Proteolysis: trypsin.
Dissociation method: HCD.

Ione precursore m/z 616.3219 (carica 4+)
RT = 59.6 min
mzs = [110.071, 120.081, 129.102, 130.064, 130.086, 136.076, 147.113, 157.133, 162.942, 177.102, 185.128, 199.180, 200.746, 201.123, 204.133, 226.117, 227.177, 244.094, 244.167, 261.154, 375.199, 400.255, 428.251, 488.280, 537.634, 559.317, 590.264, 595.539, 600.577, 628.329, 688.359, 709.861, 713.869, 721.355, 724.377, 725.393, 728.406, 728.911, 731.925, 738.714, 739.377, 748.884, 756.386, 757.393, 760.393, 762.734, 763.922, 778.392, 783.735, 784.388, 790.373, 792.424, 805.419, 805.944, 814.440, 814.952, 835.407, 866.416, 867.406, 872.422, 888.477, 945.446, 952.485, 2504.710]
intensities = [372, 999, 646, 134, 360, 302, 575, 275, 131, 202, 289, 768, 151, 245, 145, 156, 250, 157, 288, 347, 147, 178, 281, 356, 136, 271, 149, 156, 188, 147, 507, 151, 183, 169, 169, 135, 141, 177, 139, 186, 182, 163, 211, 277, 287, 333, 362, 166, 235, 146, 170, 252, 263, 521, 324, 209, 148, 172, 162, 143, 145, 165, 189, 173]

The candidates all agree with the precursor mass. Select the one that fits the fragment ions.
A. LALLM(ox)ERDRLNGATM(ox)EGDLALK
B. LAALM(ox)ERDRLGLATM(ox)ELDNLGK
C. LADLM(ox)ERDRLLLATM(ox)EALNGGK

C fits best. b and y ion matches: 4 for A, 4 for B and 14 for C.

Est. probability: 0.99
Peak assignments:
129.102  y1-H2O
130.086  y1-NH3
147.113  y1
157.133  a2
185.128  b2
204.133  y2
261.154  y3
375.199  y4
488.280  y5
559.317  y6
688.359  y7
728.406  b12^2+
728.911  b12^2+ isotope
763.922  b13^2+
783.735  y21^3+
805.944  b14-NH3^2+
814.440  b14^2+
835.407  y8
952.485  b16^2+